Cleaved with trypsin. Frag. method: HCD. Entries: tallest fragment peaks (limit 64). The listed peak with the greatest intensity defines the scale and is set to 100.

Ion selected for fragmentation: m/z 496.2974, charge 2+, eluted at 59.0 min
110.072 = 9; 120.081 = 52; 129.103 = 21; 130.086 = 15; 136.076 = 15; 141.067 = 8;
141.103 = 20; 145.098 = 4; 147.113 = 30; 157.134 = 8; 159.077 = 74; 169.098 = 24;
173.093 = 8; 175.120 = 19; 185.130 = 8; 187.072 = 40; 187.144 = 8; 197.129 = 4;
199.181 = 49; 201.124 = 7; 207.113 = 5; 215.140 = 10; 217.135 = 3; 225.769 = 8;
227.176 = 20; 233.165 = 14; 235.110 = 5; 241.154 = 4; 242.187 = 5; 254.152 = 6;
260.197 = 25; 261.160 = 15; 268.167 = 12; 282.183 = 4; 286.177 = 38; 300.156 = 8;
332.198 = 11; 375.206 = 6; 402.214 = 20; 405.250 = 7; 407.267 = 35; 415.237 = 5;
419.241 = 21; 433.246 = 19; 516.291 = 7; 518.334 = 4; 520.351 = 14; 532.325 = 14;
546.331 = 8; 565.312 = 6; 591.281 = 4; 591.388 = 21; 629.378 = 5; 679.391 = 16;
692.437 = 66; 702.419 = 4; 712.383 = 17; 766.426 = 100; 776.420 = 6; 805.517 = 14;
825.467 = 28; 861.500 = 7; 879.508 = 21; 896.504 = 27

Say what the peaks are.
y1 +K at 147.113, y2 +L at 260.197, y3 +F at 407.267, y4 +I at 520.351, y5 +A at 591.388, y6 +T at 692.437, y7 +I at 805.517, b2 +DA at 187.072, b3 +I at 300.156, y1-H2O at 129.103, y1-NH3 at 130.086, y2-H2O at 242.187, a2 at 159.077, internal-AIT-H2O at 268.167, internal-AIT at 286.177, internal-AIF at 332.198, internal-TAIF at 433.246, imm F at 120.081

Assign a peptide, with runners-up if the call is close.
DAITAIFLK, 0.90

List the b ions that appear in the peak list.
b2 and b3.

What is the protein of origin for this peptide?
Cullin-4 (LOC123123113, A0A3B6N0G0), residues 139 to 147; number of other genes with the same peptide: 4.

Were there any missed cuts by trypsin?
No, none.